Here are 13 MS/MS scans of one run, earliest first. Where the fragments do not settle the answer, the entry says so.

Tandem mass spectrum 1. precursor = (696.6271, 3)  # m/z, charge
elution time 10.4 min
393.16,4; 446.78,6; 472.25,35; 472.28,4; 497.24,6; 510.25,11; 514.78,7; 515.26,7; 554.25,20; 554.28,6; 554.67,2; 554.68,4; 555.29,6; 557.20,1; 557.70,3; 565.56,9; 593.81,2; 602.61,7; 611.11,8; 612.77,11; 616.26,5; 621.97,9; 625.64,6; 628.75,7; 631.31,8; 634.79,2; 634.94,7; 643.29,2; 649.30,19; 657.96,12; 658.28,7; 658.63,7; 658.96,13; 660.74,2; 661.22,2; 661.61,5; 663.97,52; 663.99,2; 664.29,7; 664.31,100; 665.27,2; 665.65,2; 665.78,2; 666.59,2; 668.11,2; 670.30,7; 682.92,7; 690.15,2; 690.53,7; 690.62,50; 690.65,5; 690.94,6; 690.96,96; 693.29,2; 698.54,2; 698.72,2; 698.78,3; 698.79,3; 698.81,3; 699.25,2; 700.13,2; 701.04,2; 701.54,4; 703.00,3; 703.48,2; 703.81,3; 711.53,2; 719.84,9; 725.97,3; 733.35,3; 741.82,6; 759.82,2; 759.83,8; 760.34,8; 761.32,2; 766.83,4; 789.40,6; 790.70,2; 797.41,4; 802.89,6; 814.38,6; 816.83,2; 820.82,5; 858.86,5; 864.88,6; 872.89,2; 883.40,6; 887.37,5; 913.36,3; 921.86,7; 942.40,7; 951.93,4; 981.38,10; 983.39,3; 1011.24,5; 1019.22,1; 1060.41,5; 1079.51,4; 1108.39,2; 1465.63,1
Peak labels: y4 472.25 | y10^2+ 554.25 | precursor-H3PO4^3+ 663.97 | precursor-H3PO4^3+ iso1 664.31 | b14-H2O^2+ 665.78 | precursor-H2O^3+ 690.62 | precursor-H2O^3+ iso1 690.96 | b16-H3PO4^2+ 759.83 | b9 814.38 | y16^2+ 858.86 | b10-H3PO4 883.40 | y17^2+ 887.37 | b18^2+ 921.86 | y18-H2O^2+ 942.40 | b10 981.38
ID: EGQGGAGRTS(ph)PGGRTS(ph)PEAR
Confidence: fairly confident, 85%
Next best: EGQGGAGRTS(ph)PGGRT(ph)SPEAR [doubtful, 5%]
Calculated mass: 2086.8583 Da | Protein's organism: Homo sapiens | Measured neutral mass: 2086.859 Da | Order not fixed by the main ion series: E1-Q3, G5-T9, P11-S16, P17-E18, A19-R20

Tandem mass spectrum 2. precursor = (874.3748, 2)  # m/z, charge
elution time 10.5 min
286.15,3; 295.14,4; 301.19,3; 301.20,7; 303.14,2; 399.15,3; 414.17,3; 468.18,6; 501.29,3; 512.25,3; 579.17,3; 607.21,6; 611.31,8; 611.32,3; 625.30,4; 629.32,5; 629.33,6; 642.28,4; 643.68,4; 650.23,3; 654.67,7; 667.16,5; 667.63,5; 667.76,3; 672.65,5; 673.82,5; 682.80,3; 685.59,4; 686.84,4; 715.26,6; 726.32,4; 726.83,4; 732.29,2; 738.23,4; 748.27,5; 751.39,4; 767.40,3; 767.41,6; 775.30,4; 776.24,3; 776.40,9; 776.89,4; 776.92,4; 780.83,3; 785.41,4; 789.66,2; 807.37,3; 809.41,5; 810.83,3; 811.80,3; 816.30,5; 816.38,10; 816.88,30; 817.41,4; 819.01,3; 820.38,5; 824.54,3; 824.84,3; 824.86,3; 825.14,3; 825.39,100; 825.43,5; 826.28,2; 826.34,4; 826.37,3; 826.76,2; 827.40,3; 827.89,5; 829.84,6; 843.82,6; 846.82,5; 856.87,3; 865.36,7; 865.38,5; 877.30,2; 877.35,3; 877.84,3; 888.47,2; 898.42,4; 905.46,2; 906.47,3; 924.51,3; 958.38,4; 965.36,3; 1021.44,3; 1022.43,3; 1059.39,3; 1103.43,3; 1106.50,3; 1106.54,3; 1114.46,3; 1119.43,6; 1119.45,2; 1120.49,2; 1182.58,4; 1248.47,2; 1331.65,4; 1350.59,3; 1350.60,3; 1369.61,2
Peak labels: y3 301.19 | y4 468.18 | b6-H2O 611.32 | b6 629.32 | y12^2+ 667.76 | y13-H3PO4^2+ 682.80 | y14-H3PO4^2+ 726.32 | y14^2+ 775.30 | y15^2+ 824.84 | precursor-H3PO4^2+ 825.39 | precursor-H2O^2+ 865.36 | y8 965.36 | y10-H3PO4 1021.44 | b10 1106.50 | y10 1119.43 | b12-H3PO4 1182.58
ID: VVSQSQPGS(ph)RSSS(ph)PGK
Confidence: tentative, 60%
Next best: VVSQSQPGSRSS(ph)S(ph)PGK [doubtful, 15%]; VVSQSQPGSRS(ph)SS(ph)PGK [doubtful, 15%]
Protein's organism: Homo sapiens | Measured neutral mass: 1746.735 Da

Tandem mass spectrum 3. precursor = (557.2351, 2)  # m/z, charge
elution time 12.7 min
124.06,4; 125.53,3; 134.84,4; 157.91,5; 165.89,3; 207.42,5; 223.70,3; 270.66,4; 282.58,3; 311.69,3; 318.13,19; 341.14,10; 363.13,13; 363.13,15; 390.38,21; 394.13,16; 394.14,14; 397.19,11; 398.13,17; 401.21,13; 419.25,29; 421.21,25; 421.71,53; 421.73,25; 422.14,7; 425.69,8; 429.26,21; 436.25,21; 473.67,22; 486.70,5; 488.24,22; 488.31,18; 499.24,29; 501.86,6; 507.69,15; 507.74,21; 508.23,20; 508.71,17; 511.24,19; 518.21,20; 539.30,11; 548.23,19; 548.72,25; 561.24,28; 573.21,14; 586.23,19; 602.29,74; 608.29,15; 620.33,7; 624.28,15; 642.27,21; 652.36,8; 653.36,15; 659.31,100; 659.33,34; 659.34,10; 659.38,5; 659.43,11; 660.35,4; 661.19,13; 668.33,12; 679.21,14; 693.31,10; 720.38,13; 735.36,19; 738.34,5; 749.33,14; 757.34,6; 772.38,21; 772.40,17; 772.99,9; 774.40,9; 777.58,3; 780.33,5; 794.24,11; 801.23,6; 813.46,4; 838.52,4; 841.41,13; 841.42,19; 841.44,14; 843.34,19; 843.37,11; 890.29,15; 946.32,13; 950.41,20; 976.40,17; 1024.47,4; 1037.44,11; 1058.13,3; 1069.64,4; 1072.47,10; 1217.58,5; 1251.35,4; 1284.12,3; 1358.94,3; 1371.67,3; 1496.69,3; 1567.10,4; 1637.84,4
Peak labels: y3 401.21 | y8-H3PO4^2+ 421.21 | precursor-H2O^2+ 548.23 | precursor-NH3^2+ 548.72 | y5 602.29 | y6 659.31 | y7 772.40 | y8-H3PO4 841.42
ID: SSS(ph)LGNSPER
Confidence: fairly confident, 90%
Next best: -
Calculated mass: 1112.4499 Da | Protein's organism: Homo sapiens | Measured neutral mass: 1112.456 Da | Order not fixed by the main ion series: S1-S3, N6-S7, P8-R10

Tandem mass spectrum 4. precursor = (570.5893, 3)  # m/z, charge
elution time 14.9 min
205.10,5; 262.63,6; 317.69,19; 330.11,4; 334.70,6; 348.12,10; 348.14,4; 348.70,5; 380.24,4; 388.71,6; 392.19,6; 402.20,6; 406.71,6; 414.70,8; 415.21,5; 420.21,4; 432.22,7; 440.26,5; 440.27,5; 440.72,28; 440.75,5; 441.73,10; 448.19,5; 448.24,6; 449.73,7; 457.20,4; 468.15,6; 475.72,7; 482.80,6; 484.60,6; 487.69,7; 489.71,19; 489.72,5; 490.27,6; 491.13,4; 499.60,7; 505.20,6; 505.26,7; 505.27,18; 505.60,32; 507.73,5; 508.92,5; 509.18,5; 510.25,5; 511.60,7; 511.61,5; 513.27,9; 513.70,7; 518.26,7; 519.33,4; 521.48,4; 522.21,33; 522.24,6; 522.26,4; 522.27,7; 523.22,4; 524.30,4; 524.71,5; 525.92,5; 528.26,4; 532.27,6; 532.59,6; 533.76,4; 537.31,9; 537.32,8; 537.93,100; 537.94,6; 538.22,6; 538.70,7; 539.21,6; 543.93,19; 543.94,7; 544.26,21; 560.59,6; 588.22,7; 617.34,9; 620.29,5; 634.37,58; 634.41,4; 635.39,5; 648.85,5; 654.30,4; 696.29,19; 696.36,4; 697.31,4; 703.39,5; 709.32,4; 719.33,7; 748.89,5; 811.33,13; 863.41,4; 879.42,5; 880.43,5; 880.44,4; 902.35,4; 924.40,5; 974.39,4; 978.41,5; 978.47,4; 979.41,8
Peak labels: y6^2+ 317.69 | b6-H3PO4^2+ 348.70 | y4 440.26 | b8-H3PO4^2+ 489.71 | y5 537.31 | precursor-H3PO4^3+ 537.93 | b8^2+ 538.70 | y6-NH3 617.34 | y6 634.37 | y7-H3PO4 703.39 | b13-H3PO4^2+ 719.33 | b8-H3PO4 978.41
ID: S(ph)NSLRRDS(ph)PPPPAR
Confidence: leaning, 65%
Next best: SNS(ph)LRRDS(ph)PPPPAR [doubtful, 15%]; S(ph)NS(ph)LRRDSPPPPAR [doubtful, 10%]
Protein's organism: Homo sapiens | Measured neutral mass: 1708.746 Da

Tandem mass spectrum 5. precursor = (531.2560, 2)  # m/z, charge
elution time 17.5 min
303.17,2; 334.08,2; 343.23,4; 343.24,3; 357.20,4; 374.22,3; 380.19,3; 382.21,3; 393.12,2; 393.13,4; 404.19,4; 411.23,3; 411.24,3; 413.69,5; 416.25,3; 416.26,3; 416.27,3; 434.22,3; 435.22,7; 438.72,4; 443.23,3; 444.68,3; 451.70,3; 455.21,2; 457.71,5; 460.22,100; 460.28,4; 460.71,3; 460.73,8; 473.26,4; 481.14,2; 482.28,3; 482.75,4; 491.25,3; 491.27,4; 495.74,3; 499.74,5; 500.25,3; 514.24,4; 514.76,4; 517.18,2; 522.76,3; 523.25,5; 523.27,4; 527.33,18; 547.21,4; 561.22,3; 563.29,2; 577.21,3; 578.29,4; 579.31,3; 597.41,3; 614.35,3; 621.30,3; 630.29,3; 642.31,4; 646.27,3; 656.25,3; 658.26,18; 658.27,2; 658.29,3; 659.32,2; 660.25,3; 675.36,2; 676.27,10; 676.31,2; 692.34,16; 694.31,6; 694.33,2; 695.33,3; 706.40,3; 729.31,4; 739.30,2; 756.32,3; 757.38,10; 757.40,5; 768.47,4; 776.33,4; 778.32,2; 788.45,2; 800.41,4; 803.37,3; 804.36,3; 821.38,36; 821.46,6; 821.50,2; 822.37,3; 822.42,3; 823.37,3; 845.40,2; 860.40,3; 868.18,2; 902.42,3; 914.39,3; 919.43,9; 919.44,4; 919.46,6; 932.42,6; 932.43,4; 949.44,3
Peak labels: y3 343.23 | internal-PQS(ph) 393.12 | y8-H3PO4^2+ 411.23 | y8-NH3^2+ 451.70 | y8^2+ 460.22 | y9^2+ 495.74 | b5-H2O 517.18 | y5 527.33 | b7-H3PO4 621.30 | internal-PQS(ph)PSV 676.27 | y6-H2O 676.31 | y6 694.31 | y7-H2O 804.36 | y8-H3PO4 821.46 | y7 822.37 | y7 iso1 823.37 | y8-NH3 902.42 | y8 919.43
ID: AAPQS(ph)PSVPK
Confidence: confident, 98%
Next best: -
Calculated mass: 1060.4954 Da | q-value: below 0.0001 | Protein's organism: Homo sapiens | Measured neutral mass: 1060.497 Da | Order not fixed by the main ion series: P6-S7, V8-K10

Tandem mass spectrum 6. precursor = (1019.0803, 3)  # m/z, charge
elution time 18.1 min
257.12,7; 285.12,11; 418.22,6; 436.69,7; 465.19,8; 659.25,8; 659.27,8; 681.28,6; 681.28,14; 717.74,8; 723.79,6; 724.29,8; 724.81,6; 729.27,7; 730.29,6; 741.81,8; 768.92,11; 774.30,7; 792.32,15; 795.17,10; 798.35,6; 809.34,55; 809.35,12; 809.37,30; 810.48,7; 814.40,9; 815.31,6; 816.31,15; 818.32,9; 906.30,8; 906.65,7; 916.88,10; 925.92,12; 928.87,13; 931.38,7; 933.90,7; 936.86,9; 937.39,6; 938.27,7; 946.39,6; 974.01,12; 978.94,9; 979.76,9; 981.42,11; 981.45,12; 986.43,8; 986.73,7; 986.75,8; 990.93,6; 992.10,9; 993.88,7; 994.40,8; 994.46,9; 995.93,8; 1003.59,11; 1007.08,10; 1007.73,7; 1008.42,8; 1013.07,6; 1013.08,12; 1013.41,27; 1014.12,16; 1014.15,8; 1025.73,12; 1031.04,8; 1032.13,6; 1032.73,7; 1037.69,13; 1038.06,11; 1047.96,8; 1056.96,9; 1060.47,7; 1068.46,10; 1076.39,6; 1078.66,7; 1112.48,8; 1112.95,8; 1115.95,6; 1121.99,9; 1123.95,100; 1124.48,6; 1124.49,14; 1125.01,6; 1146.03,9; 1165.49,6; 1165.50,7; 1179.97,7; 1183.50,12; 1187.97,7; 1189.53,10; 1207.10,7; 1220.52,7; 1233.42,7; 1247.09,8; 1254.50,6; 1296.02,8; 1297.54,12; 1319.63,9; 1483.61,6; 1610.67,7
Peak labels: b3-H2O 285.12 | y12^2+ 659.25 | b6 681.28 | b7-NH3 792.32 | b7 809.34 | y8 815.31 | y17^2+ 936.86 | precursor-H3PO4^3+ 986.43 | y18^2+ 993.88 | precursor-H2O^3+ 1013.07 | precursor-NH3^3+ 1013.41 | y20^2+ 1123.95 | b10-H2O 1165.49 | b10 1183.50 | y21^2+ 1187.97 | b11 1297.54 | b14 1610.67
ID: QSSYSQQPYNNQGQQQNMES(ph)SGSQGGR
Confidence: doubtful, 35%
Next best: QSSYSQQPYNNQGQQQNMESSGS(ph)QGGR [doubtful, 25%]; QSSYSQQPYNNQGQQQNMESS(ph)GSQGGR [doubtful, 25%]
Protein's organism: Homo sapiens | Measured neutral mass: 3054.219 Da

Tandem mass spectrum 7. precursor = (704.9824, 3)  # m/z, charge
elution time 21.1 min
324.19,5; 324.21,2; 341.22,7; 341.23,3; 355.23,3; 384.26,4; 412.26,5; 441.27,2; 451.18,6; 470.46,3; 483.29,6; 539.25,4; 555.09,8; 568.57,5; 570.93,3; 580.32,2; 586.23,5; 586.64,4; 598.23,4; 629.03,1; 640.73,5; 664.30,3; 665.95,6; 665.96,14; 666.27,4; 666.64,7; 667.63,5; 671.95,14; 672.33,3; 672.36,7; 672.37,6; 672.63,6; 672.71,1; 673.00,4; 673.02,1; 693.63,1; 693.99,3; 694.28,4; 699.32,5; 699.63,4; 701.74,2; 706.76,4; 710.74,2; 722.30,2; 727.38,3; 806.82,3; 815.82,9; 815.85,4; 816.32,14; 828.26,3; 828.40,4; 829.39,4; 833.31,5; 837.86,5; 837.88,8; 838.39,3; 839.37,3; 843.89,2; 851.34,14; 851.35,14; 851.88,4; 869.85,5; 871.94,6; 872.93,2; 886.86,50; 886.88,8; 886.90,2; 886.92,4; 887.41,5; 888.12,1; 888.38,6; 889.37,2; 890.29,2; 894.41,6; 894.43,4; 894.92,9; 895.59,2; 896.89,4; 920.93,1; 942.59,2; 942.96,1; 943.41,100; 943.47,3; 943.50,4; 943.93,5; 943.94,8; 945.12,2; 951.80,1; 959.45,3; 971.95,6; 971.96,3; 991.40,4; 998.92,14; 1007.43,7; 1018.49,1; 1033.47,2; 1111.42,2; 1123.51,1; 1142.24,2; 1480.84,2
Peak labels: b3-NH3 324.19 | b3 341.22 | a4 384.26 | b4 412.26 | b5 483.29 | y8^2+ 539.25 | b6-NH3 580.32 | y5 664.30 | y16^3+ 671.95 | y10^2+ 694.28 | precursor-NH3^3+ 699.32 | y12-H2O^2+ 806.82 | y12^2+ 815.82 | y12^2+ iso1 816.32 | y14-H3PO4^2+ 837.88 | b8-NH3 838.39 | y13^2+ 851.34 | y14^2+ 886.86 | y15-H3PO4^2+ 894.41 | y15-H3PO4^2+ iso1 894.92 | y15^2+ 943.41 | y16-NH3^2+ 998.92 | y16^2+ 1007.43
ID: VQIAANEET(ph)QEREEQMK
Confidence: confident, 99%
Next best: -
Calculated mass: 2111.9195 Da | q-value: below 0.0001 | Protein's organism: Homo sapiens | Measured neutral mass: 2111.925 Da | Order not fixed by the main ion series: N6-E7, E8-T9, Q10-R12, E13-K17

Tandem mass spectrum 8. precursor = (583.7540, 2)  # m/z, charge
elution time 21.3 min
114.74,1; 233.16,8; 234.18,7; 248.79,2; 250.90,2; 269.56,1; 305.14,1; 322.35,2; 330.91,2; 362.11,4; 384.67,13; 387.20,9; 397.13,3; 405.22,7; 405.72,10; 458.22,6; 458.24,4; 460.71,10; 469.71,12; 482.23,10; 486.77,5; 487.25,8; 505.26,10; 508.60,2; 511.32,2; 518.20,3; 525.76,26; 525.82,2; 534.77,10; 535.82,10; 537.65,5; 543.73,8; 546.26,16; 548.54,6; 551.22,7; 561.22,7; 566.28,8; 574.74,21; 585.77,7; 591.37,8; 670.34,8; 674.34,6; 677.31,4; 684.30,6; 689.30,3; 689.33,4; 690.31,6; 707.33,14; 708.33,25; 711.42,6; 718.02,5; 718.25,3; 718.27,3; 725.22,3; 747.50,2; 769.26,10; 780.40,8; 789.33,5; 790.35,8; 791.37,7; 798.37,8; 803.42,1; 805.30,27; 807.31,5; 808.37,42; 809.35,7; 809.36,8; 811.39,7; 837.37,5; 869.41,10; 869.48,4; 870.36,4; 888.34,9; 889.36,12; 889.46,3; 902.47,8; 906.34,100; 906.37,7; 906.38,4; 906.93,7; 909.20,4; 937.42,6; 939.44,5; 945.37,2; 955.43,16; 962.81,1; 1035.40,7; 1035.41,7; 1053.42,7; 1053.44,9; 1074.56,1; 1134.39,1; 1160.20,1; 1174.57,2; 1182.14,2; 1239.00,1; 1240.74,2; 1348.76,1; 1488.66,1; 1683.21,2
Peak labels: a2 233.16 | y5-H3PO4 505.26 | y9-H2O^2+ 518.20 | precursor-H3PO4^2+ 534.77 | b5-H2O 546.26 | precursor-H2O^2+ 574.74 | y7-H3PO4 707.33 | y6 718.27 | y7 805.30 | y8-H3PO4 808.37 | y8-H2O 888.34 | y8 906.34 | y9-H3PO4 955.43 | y9-H2O 1035.41 | y9 1053.42
ID: LFTSDSSTT(ph)K
Confidence: tentative, 40%
Next best: LFTSDS(ph)STTK [doubtful, 25%]; LFTSDSS(ph)TTK [doubtful, 20%]; LFTSDSST(ph)TK [doubtful, 10%]
Protein's organism: Homo sapiens | Measured neutral mass: 1165.493 Da

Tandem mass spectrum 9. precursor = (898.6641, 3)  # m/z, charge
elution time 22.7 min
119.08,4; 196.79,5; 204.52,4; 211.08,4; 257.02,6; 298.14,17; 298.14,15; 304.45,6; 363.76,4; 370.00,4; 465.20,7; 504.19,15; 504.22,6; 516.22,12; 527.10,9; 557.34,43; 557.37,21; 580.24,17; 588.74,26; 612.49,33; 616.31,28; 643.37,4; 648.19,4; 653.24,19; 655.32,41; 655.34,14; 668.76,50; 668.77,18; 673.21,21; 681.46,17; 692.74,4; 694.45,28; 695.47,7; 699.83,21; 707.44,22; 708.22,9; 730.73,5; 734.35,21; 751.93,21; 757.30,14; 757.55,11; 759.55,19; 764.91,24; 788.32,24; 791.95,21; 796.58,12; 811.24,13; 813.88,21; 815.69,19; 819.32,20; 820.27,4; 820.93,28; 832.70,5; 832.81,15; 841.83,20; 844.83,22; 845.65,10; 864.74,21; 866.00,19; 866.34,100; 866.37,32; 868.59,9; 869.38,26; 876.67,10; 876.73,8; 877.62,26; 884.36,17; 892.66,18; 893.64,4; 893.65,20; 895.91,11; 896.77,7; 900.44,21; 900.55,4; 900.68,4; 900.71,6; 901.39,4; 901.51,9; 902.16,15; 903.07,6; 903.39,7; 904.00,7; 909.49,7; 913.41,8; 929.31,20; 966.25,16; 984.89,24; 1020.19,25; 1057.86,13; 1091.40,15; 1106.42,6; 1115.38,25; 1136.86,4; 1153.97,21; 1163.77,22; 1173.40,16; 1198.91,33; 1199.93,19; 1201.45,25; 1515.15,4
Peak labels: b3 298.14 | y4 465.20 | y5 580.24 | y7-H2O 819.32 | precursor-H3PO4^3+ 866.00 | precursor-H2O^3+ 892.66 | b16^2+ 929.31 | b18^2+ 1057.86 | b19^2+ 1115.38 | y20^2+ 1198.91
ID: APETDDSFSDVDC(cam)HS(ph)NQEDTGC(cam)K
Confidence: doubtful, 35%
Next best: APETDDS(ph)FSDVDC(cam)HSNQEDTGC(cam)K [doubtful, 15%]; APETDDSFS(ph)DVDC(cam)HSNQEDTGC(cam)K [doubtful, 5%]
Measured neutral mass: 2692.970 Da

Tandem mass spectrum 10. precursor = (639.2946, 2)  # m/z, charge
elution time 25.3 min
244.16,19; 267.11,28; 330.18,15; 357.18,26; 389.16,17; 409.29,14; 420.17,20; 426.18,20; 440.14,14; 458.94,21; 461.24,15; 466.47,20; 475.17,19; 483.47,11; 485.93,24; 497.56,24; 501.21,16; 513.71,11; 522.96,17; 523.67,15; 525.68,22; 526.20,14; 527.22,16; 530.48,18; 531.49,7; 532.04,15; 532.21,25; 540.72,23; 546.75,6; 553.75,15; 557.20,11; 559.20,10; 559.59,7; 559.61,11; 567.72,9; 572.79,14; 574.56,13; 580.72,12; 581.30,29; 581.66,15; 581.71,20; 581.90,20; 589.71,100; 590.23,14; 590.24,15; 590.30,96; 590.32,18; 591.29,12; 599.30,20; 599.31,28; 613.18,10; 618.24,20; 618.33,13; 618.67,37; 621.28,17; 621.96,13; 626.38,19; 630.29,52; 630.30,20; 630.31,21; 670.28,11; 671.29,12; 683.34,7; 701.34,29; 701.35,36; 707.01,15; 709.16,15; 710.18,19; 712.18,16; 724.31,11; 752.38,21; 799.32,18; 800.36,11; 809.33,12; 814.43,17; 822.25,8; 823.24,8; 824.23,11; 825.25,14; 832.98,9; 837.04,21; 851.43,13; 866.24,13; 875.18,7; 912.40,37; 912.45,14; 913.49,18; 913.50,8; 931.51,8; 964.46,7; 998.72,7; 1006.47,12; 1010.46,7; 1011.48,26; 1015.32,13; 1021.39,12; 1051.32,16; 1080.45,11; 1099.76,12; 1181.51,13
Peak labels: b2 267.11 | y3-H3PO4 330.18 | internal-LEN 357.18 | b4-H2O 461.24 | y4 557.20 | precursor-H3PO4^2+ 590.30 | precursor-H2O^2+ 630.29 | y5 670.28 | y6-H3PO4 701.35 | y6 799.32 | y7-H3PO4 814.43 | y7 912.40 | y8-H3PO4 913.50 | b8 964.46 | y8 1011.48
ID: EHVLELENS(ph)K
Confidence: confident, 99%
Next best: -
Calculated mass: 1276.5700 Da | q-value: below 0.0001 | Protein's organism: Homo sapiens | Measured neutral mass: 1276.575 Da | Order not fixed by the main ion series: E1-H2, E7-N8, S9-K10

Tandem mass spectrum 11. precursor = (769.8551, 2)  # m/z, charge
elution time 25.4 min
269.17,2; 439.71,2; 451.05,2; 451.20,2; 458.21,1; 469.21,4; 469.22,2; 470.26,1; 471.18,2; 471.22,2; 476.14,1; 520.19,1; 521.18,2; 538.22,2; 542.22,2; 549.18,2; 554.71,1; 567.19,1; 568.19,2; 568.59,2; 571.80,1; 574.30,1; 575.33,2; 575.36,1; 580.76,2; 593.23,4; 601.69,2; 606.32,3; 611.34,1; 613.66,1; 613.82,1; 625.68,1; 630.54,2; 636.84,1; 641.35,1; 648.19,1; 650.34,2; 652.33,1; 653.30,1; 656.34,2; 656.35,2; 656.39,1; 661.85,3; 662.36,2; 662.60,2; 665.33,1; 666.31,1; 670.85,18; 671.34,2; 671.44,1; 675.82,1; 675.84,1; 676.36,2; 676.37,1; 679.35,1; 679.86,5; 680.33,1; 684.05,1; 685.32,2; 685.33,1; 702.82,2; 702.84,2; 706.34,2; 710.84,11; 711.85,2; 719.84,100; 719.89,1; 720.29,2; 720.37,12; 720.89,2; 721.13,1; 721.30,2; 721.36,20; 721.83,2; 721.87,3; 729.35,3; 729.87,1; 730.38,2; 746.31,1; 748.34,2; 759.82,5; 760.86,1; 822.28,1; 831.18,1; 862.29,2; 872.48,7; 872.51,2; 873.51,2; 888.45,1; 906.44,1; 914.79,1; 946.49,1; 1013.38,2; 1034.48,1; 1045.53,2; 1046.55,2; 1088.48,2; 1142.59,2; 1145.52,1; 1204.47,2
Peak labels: y9^2+ 571.80 | y4 574.30 | b5 593.23 | y10-NH3^2+ 613.82 | y5-H2O 671.34 | y11^2+ 679.35 | precursor-H2O^2+ 760.86 | y8 1045.53 | y9 1142.59
ID: T(ph)NTPVKEDWNVR
Confidence: leaning, 80%
Next best: TNT(ph)PVKEDWNVR [doubtful, 5%]
Protein's organism: Homo sapiens | Measured neutral mass: 1537.696 Da

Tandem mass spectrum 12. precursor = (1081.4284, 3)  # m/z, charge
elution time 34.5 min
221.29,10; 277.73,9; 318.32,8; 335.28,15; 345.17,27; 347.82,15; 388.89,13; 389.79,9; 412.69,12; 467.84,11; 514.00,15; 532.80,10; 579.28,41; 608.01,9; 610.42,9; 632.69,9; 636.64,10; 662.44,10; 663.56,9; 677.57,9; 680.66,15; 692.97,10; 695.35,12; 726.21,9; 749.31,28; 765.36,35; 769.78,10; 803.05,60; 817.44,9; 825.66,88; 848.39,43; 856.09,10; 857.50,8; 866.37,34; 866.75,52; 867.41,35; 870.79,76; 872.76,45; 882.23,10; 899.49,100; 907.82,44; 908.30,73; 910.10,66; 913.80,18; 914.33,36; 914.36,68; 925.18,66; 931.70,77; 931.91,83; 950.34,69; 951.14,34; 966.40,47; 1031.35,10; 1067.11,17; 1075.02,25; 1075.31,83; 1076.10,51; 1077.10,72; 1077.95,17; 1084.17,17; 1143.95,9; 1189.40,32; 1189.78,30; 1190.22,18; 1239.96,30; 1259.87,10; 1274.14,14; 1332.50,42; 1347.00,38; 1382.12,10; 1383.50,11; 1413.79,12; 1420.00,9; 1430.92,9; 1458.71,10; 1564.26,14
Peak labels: b4 345.17 | b6 579.28 | b7 765.36 | b8-H2O 848.39 | y9 966.40 | y22^2+ 1332.50
ID: STGVSFWTQDS(ph)DENEQEQQSDTEEGSNK
Confidence: doubtful, 35%
Next best: STGVSFWTQDSDENEQEQQSDTEEGS(ph)NK [doubtful, 15%]
Measured neutral mass: 3241.263 Da

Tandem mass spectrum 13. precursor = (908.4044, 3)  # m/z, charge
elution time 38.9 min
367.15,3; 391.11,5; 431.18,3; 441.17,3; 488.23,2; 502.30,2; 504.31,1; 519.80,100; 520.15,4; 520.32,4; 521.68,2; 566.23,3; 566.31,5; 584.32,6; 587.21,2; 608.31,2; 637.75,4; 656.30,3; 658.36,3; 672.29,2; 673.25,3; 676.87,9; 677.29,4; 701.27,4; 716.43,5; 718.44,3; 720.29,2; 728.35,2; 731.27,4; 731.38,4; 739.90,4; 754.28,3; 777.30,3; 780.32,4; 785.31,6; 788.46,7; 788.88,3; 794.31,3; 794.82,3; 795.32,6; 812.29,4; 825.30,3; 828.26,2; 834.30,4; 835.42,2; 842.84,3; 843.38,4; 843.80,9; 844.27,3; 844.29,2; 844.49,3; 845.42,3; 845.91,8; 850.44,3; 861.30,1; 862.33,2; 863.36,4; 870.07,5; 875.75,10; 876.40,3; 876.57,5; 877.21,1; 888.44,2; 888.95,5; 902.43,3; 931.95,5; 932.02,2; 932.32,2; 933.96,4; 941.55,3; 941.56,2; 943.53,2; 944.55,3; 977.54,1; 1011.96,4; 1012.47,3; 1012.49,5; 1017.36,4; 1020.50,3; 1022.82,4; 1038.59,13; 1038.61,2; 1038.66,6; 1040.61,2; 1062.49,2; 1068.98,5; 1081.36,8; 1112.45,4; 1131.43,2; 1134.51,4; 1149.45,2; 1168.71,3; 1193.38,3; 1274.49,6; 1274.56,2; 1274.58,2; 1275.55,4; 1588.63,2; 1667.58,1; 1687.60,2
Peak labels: y4 502.30 | y9^2+ 519.80 | y10^2+ 584.32 | b6 701.27 | y6 716.43 | b7-NH3 844.27 | y7 844.49 | b7 861.30 | precursor-H3PO4^3+ 875.75 | y16^2+ 888.44 | y17^2+ 931.95 | y8 941.55 | y18^2+ 1011.96 | b9-H2O 1017.36 | y9 1038.59 | y19^2+ 1068.98 | b10-NH3 1131.43 | b12-H3PO4 1274.49 | b15-H2O 1667.58
ID: VDENENC(cam)SSLGS(ph)PSEPPQTLDLVR
Confidence: leaning, 65%
Next best: VDENENC(cam)SS(ph)LGSPSEPPQTLDLVR [doubtful, 15%]
Measured neutral mass: 2722.191 Da

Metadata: Organism of origin: Homo sapiens. Sample details: strain: HEK293T; material: cell lysate; extract: TiO2 phosphopeptide enrichment; genotype: GFP only (control). Digestion protease: trypsin.